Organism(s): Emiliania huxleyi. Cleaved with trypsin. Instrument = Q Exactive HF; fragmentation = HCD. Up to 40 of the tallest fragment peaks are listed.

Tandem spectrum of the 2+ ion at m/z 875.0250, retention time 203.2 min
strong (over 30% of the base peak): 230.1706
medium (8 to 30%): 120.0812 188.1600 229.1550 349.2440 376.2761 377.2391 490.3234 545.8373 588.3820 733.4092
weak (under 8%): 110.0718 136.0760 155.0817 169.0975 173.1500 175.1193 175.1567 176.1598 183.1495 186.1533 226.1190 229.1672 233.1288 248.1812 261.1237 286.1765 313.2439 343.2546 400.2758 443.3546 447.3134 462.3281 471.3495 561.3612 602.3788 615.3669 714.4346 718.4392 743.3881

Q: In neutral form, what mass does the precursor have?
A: Subtract 1.00728 from the m/z and multiply the result by 2: 1748.035 Da.

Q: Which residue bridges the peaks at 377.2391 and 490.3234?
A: Gap of 113.0843 observed, consistent with residue mass 113.0841 for leucine or isoleucine (L/I).

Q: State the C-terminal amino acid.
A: L/I, leucine or isoleucine.

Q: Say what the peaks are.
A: 229.1550 y2+ +PL, 286.1765 y3+ +G, 377.2391 b1+ +(+229.16)-F, 490.3234 b2+ +I, 561.3612 b3+ +A, 733.4092 b5+ +GD, 545.8373 b6++ +K(+229.16), 602.3788 b7++ +L, 349.2440 a1+, 462.3281 a2+, 120.0812 immonium F, 136.0760 immonium Y, 230.1706 cleaved tag

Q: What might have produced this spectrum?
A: (+229.16)-FIAGDK(+229.16)LPYGPL, 0.99

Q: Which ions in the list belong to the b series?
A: b1, b2, b3, b5, b6 and b7.

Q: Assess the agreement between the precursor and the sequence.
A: The calculated m/z equals 875.0212; accordingly, the error equals +4.3 ppm.

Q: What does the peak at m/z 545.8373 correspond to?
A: The identity of the m/z 545.8373 peak is b6++: the first 6 residues (FIAGDK), charge 2+.

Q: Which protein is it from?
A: Proteasome subunit beta (EMIHUDRAFT_432777, R1DW72), residues 230 to 241.